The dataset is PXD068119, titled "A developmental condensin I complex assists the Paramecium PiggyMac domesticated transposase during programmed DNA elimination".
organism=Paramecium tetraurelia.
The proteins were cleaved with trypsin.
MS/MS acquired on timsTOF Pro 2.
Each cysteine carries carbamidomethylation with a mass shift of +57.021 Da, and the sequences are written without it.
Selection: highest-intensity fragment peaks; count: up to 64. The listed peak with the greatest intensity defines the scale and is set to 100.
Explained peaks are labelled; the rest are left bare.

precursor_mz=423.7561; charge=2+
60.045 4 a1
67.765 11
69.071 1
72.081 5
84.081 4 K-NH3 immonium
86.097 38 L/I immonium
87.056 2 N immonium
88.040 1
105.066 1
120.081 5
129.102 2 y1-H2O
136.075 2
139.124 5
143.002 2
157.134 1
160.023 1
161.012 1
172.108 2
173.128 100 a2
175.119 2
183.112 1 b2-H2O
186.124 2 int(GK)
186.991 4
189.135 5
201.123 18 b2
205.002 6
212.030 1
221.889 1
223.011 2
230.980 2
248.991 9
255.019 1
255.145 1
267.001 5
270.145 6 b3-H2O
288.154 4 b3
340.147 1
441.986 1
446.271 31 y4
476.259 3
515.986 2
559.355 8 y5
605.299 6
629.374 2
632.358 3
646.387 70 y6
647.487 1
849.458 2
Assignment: SLSLNGKK, 0.85
Theoretical neutral mass: 845.4971 Da
Intensity explained: 75%
Cleavages seen: 3 of 7
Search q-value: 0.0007
Observed mass: 845.498 Da
Order not shown by the fragments: S1-L2, N5-K8